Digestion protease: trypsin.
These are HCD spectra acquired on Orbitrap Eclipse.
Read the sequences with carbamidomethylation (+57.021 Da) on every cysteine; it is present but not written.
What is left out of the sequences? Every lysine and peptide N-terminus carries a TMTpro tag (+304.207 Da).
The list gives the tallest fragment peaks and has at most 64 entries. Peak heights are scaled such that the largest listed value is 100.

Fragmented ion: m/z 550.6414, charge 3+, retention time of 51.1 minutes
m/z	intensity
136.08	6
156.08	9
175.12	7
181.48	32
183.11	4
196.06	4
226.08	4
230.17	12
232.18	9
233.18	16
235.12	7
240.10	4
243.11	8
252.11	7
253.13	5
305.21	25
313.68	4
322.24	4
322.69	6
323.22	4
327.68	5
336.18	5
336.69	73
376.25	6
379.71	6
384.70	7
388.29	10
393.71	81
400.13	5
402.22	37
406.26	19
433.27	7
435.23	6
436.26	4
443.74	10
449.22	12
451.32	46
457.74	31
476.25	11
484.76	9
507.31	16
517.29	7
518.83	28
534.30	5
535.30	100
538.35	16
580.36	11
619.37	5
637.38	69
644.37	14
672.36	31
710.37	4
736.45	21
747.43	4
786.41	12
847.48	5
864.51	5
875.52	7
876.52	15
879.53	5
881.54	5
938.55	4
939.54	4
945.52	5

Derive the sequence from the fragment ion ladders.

At charge 3+, a precursor m/z of 550.6414 gives a neutral mass of 1648.902 Da.

y ladder, read from the C-terminal end, beginning with water plus a proton (19.018):
y1 451.32: +432.30 = K(+304.21)
y2 580.36: +129.04 = E
y3 637.38: +57.02 = G
y4 736.45: +99.07 = V
y5 864.51: +128.06 = Q
Last y ion to MH+: 785.40 = a stretch of undetermined residues

For the b series, read from the N-terminus and start from a proton (1.007):
b1 406.26: +405.25 = T with the terminal +304.21
b2 535.30: +129.04 = E
b3 672.36: +137.06 = H
b4 786.41: +114.05 = N

The match is TEHNQVGEK (calculated mass 1648.903 Da).

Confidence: 99%
Fragment ions: 451.32 (y1 +K), 580.36 (y2 +E), 637.38 (y3 +G), 736.45 (y4 +V), 864.51 (y5 +Q), 406.26 (b1 +T), 535.30 (b2 +E), 672.36 (b3 +H), 336.69 (b3^2+), 786.41 (b4 +N), 393.71 (b4^2+), 457.74 (b5^2+ +Q), 619.37 (y3-H2O), 847.48 (y5-NH3), 517.29 (b2-H2O), 327.68 (b3-H2O^2+), 384.70 (b4-H2O^2+), 449.22 (b5-NH3^2+), 507.31 (a2), 644.37 (a3), 243.11 (int NQ), 252.11 (int HN), 305.21 (intact tag)